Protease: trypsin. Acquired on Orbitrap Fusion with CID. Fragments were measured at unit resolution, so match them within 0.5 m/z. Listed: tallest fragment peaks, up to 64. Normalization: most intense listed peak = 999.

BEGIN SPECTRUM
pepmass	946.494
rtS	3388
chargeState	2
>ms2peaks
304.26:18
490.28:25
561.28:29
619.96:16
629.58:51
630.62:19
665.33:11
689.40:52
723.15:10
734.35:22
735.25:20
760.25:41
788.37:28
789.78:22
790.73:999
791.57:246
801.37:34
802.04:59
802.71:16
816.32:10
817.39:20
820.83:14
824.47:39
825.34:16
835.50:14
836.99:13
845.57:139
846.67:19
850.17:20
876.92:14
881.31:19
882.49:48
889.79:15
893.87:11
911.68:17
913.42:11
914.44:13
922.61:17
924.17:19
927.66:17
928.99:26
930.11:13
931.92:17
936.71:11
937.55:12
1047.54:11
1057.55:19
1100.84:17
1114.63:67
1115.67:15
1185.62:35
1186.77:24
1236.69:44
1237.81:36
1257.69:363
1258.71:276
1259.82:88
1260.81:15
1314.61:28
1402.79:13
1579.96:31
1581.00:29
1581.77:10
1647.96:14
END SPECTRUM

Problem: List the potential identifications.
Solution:
1. MIEGFEAGLVGVKAGEER - 0.99

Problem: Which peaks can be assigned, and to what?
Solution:
* 490.28 = y4
* 561.28 = y5
* 760.25 = b7-H2O
* 788.37 = y7
* 817.39 = b8-H2O
* 824.47 = y16++
* 845.57 = y8
* 846.67 = y8 isotope
* 1047.54 = b10
* 1114.63 = y11
* 1115.67 = y11 isotope
* 1402.79 = b14

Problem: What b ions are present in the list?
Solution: b10 and b14.